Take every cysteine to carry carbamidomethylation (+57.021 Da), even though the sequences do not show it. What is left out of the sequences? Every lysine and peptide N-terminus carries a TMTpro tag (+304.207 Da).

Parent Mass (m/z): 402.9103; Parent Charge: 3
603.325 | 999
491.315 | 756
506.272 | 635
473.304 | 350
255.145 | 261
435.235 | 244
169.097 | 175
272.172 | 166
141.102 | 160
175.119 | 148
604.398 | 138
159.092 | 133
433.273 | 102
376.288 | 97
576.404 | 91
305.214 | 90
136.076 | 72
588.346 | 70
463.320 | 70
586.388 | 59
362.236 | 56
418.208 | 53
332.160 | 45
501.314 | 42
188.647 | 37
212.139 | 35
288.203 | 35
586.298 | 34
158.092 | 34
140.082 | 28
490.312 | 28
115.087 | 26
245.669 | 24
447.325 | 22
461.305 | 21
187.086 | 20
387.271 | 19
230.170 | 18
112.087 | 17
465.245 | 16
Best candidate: VSLPAYPR
Probability correct: 0.99
Formula: C50[13C]7H92N12[15N]2O14
Calculated monoisotopic mass: 1205.7093 Da
Mass error: -0.2 ppm
Backbone bonds with an ion: 6 of 7
Protein: Neurocan core protein (Ncan, P55067)
Residues: 110-117
Organism: Rattus norvegicus
Precursor neutral mass: 1205.709 Da
Order not fixed by the main ion series: V1-S2
Matched peaks: 603.325 = y5, 491.315 = b2, 506.272 = y4, 473.304 = b2-H2O, 255.145 = y2-NH3, 435.235 = y3, 169.097 = int. PA, 272.172 = y2, 141.102 = int. PA-CO, 175.119 = y1, 604.398 = b3, 376.288 = a1, 576.404 = a3, 305.214 = intact tag, 136.076 = imm Y, 463.320 = a2, 586.388 = b3-H2O, 418.208 = y3-NH3, 332.160 = int. PAY, 586.298 = y5-NH3, 158.092 = y1-NH3, 112.087 = imm R-NH3

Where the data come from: This one is from Rattus norvegicus. The sample: material: hippocampus; time: aged (70 weeks old at start); tmt mix: ethanol gavage and water gavage rats; fraction: 11. The digesting enzyme was trypsin. The instrument used was Q Exactive HF.